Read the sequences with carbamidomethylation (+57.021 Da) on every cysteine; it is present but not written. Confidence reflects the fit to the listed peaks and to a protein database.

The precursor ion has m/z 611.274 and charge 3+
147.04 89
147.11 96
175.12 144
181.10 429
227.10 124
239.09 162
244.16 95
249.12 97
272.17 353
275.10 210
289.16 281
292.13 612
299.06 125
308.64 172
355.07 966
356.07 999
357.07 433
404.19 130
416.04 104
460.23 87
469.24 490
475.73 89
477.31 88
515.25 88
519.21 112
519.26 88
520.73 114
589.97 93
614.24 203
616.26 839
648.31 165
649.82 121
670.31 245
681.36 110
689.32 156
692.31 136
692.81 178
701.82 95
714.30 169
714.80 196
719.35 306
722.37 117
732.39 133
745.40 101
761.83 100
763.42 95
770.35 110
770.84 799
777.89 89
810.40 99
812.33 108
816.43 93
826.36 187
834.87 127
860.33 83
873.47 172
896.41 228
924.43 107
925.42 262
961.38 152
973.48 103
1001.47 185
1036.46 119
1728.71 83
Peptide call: YQLSIHETEDPN(deam)DNR
Certainty: almost certain
Mods: deamidation on N12
Share of listed intensity explained: 34%
Bond coverage: 11 of 14
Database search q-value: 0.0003
Protein match: Sodium/potassium-transporting ATPase subunit alpha-3 (ATP1A3, P13637)
Residues: 478-492
Measured neutral mass: 1830.800 Da
Order not fixed by the main ion series: S4-I5, H6-E7, E9-D10
Assigned peaks:
147.04 89 ?
147.11 96 ?
175.12 144 y1
181.10 429 ?
227.10 124 ?
239.09 162 ?
244.16 95 ?
249.12 97 ?
272.17 353 ?
275.10 210 b2-NH3
289.16 281 y2
292.13 612 b2
299.06 125 ?
308.64 172 y5²⁺
355.07 966 ?
356.07 999 ?
357.07 433 ?
404.19 130 y3
416.04 104 ?
460.23 87 ?
469.24 490 ?
475.73 89 ?
477.31 88 ?
515.25 88 ?
519.21 112 y4
519.26 88 ?
520.73 114 ?
589.97 93 ?
614.24 203 y10²⁺
616.26 839 y5
648.31 165 ?
649.82 121 ?
670.31 245 ?
681.36 110 ?
689.32 156 ?
692.31 136 ?
692.81 178 ?
701.82 95 ?
714.30 169 y12²⁺
714.80 196 y12²⁺ 13C
719.35 306 ?
722.37 117 ?
732.39 133 ?
745.40 101 ?
761.83 100 y13-H2O²⁺
763.42 95 ?
770.35 110 ?
770.84 799 y13²⁺
777.89 89 ?
810.40 99 ?
812.33 108 ?
816.43 93 ?
826.36 187 y14-NH3²⁺
834.87 127 y14²⁺
860.33 83 y7
873.47 172 ?
896.41 228 ?
924.43 107 ?
925.42 262 ?
961.38 152 y8
973.48 103 ?
1001.47 185 ?
1036.46 119 ?
1728.71 83 ?

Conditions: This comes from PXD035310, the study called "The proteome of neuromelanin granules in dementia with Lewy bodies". The biological source of the sample is Homo sapiens. Cleavage enzyme: trypsin. The fragmentation method was HCD, and the measurements were made on Orbitrap Fusion Lumos.